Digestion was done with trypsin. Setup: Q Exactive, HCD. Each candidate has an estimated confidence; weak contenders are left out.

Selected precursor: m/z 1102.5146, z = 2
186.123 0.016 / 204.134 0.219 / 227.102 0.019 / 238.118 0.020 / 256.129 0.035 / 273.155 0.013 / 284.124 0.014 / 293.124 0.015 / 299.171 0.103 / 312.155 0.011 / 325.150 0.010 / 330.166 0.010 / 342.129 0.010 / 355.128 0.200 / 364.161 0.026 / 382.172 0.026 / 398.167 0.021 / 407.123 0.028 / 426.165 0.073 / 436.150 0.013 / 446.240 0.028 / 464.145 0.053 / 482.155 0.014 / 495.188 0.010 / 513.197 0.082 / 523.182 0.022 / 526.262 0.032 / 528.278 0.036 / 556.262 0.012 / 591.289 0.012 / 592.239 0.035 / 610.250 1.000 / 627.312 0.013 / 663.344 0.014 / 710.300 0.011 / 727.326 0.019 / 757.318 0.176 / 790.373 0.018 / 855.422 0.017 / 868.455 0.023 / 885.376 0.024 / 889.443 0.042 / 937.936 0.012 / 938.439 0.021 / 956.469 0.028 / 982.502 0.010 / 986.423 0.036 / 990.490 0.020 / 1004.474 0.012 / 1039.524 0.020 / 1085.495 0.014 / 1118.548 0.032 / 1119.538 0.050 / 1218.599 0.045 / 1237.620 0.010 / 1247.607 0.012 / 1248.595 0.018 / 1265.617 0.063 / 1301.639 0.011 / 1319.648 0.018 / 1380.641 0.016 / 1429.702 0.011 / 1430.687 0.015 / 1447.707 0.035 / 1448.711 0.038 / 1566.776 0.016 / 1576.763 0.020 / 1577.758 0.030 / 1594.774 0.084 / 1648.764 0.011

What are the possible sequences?
1. ITDPEGNKTYVTGAFPSAC[Trioxidation]GK: 90%

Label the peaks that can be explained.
{"y2-18": 186.123, "y2": 204.134, "int(PE)": 227.102, "int(PSA-18)": 238.118, "int(PSA)": 256.129, "int(PEG)": 284.124, "b3-18": 312.155, "b3": 330.166, "int(DPE)": 342.129, "y3": 355.128, "int(PEGN)": 398.167, "int(PSAC[Trioxidation])": 407.123, "y4": 426.165, "int(PSAC[Trioxidation]G)": 464.145, "y5-18": 495.188, "y5": 513.197, "int(PEGNK)": 526.262, "b5": 556.262, "y6-18": 592.239, "y6": 610.250, "int(PEGNKT)": 627.312, "b7-17": 710.300, "b7": 727.326, "y7": 757.318, "b8": 855.422, "y9": 885.376, "y18(2+)": 937.936, "y18(2+)+i": 938.439, "b9": 956.469, "y10": 986.423, "y11": 1085.495, "b10": 1119.538, "b11": 1218.599, "b12-18": 1301.639, "b12": 1319.648, "b14-18": 1429.702, "b14-17": 1430.687, "b14": 1447.707, "b14+i": 1448.711, "a15": 1566.776, "b15-18": 1576.763, "b15-17": 1577.758, "b15": 1594.774, "y16": 1648.764}

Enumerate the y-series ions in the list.
y2, y3, y4, y5, y6, y7, y9, y10, y11, y16 and y18.

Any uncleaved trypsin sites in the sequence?
1 skipped, after K8.

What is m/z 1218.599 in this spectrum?
m/z: 1218.599 | Ion: b11 | Description: the first 11 residues (ITDPEGNKTYV), charge 1+